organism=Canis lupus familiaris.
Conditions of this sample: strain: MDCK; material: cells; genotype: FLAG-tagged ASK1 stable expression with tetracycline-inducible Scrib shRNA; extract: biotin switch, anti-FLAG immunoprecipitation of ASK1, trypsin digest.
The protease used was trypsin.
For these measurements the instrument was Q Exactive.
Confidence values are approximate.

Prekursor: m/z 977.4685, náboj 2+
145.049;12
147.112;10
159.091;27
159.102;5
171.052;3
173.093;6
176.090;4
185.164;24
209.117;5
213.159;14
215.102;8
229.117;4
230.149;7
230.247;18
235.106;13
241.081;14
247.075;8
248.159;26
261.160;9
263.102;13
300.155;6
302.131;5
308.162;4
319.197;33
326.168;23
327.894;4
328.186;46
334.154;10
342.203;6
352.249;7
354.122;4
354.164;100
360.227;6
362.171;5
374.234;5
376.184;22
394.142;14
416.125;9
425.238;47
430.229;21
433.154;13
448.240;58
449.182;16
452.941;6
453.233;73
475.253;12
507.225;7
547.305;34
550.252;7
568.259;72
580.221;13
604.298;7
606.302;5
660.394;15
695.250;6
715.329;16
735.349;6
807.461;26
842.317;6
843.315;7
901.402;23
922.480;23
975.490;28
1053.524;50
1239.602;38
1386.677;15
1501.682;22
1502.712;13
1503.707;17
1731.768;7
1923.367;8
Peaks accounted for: 147.112 -> y1 | 248.159 -> y2 | 319.197 -> y3 | 448.240 -> y4 | 547.305 -> y5 | 660.394 -> y6 | 807.461 -> y7 | 922.480 -> y8 | 1053.524 -> y9 | 1239.602 -> y10 | 1386.677 -> y11 | 1501.682 -> y12 | 241.081 -> b2 | 354.164 -> b3 | 453.233 -> b4 | 568.259 -> b5 | 715.329 -> b6 | 901.402 -> b7 | 230.149 -> y2-H2O | 430.229 -> y4-H2O | 550.252 -> b5-H2O | 326.168 -> a3 | 425.238 -> a4 | 185.164 -> internal LV-CO | 213.159 -> internal LV | 215.102 -> internal VD | 229.117 -> internal VE | 235.106 -> internal DF-CO | 247.075 -> internal MD | 261.160 -> internal FL | 263.102 -> internal DF | 300.155 -> internal VEA | 302.131 -> internal EAT | 328.186 -> internal LVD | 334.154 -> internal FW | 342.203 -> internal ELV | 360.227 -> internal FLV | 362.171 -> internal VDF | 376.184 -> internal DFL | 394.142 -> internal MDF | 433.154 -> internal WMD | 449.182 -> internal DFW | 475.253 -> internal LVDF | 507.225 -> internal MDFL | 580.221 -> internal DFWM | 159.091 -> imm. W
Match: (-17.03)-QELVDFWMDFLVEATK, 0.99
Chemical formula: C92H132N18O27S; Calculated monoisotopic mass: 1952.9230 Da; Precursor mass error: -0.3 ppm; Protein: mitogen-activated protein kinase kinase kinase (MAP3K5, A0A8C0M897); Observed mass: 1952.922 Da; Stretches of unproven order: Q1-E2